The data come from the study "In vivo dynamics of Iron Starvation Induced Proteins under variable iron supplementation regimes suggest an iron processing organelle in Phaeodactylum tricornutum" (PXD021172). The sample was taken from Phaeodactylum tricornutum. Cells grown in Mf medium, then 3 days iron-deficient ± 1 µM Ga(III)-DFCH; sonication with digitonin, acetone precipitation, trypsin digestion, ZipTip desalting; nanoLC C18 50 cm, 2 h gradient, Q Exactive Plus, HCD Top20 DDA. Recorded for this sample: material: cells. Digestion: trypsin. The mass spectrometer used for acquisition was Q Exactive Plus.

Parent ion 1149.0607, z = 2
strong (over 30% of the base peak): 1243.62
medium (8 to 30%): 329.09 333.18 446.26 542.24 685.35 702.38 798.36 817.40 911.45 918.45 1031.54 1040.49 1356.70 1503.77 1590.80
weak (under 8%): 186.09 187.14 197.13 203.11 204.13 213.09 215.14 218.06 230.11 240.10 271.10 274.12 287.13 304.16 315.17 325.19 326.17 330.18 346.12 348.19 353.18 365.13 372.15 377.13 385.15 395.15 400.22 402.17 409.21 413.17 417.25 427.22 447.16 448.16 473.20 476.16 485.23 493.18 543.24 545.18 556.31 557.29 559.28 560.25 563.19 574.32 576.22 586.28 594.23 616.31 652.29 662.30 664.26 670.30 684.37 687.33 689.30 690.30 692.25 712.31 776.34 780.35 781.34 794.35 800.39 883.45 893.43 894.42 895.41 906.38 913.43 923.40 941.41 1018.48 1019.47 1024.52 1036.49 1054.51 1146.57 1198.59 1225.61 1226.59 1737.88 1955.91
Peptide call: LTQGC(cam)FSFLPDLTDQQIE(cam)K
Match probability: 0.50
Competing matches: LTQGC(cam)FSFLPDLTDQQIEK(cam), probability 0.25
Too few site-determining ions to place the modification firmly.
Precursor neutral mass: 2296.107 Da
Peak labels (best match): 333.18: y(2), 446.26: y(3), 574.32: y(4), 702.38: y(5), 817.40: y(6), 918.45: y(7), 1031.54: y(8), 1146.57: y(9), 1243.62: y(10), 1356.70: y(11), 1503.77: y(12), 1590.80: y(13), 1737.88: y(14), 215.14: b(2), 400.22: b(4), 560.25: b(5), 794.35: b(7), 941.41: b(8), 315.17: y(2)-18, 556.31: y(4)-18, 557.29: y(4)-17, 685.35: y(5)-17, 1225.61: y(10)-18, 1226.59: y(10)-17, 197.13: b(2)-18, 325.19: b(3)-18, 326.17: b(3)-17, 689.30: b(6)-18, 690.30: b(6)-17, 776.34: b(7)-18, 923.40: b(8)-18, 1036.49: b(9)-18, 187.14: a(2), 186.09: internal-QG, 213.09: internal-PD, 218.06: internal-GC(cam), 230.11: internal-TQ, 287.13: internal-TQG, 330.18: internal-SFL-18, 346.12: internal-QGC(cam), 348.19: internal-SFL, 365.13: internal-GC(cam)F, 372.15: internal-DQQ, 427.22: internal-PDLT, 447.16: internal-TQGC(cam), 473.20: internal-TDQQ, 485.23: internal-DQQI, 493.18: internal-QGC(cam)F, 542.24: internal-PDLTD, 670.30: internal-PDLTDQ